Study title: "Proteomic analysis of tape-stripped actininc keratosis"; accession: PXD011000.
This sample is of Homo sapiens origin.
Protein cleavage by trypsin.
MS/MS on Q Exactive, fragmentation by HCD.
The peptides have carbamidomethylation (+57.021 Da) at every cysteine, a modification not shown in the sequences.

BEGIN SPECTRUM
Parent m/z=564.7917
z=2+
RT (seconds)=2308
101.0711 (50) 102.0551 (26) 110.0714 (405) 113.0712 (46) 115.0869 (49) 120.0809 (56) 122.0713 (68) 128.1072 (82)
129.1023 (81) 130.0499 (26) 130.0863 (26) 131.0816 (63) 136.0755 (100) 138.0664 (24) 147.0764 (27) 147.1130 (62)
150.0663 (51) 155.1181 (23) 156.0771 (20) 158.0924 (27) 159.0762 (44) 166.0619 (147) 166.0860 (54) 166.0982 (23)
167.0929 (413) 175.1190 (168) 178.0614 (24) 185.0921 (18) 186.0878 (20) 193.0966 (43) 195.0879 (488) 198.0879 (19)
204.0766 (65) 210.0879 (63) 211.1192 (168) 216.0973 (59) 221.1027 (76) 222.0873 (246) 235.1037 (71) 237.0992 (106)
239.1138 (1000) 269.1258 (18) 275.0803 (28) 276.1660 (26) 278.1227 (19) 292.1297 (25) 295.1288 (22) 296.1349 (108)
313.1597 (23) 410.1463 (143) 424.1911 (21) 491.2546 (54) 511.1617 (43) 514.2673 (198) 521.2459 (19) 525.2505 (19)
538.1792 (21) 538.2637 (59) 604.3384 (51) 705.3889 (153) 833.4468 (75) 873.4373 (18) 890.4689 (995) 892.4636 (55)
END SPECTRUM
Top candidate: THGQTINTTR (very high)
Mods: none | Molecular formula: C45H77N17O17 | Calculated mass: 1127.5683 Da | Error: +0.5 ppm | Intensity explained: 68% | Backbone bonds with an ion: 8 of 9 | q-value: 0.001 | Protein match: Filaggrin-2 (FLG2, Q5D862) | Protein's organism: Homo sapiens | Measured neutral mass: 1127.569 Da | Stretches of unproven order: N7-T8
Labelled peaks: 101.07 [immonium Q], 110.07 [immonium H], 158.09 [y1-NH3], 167.09 [internal HG-CO], 175.12 [y1], 186.09 [internal GQ], 195.09 [internal HG], 198.09 [internal NT-H2O], 211.12 [a2], 216.10 [internal NT], 221.10 [b2-H2O], 239.11 [b2], 276.17 [y2], 278.12 [b3-H2O], 296.13 [b3], 424.19 [b4], 491.25 [y4], 514.27 [y9++], 604.34 [y5], 705.39 [y6], 833.45 [y7], 873.44 [y8-NH3], 890.47 [y8]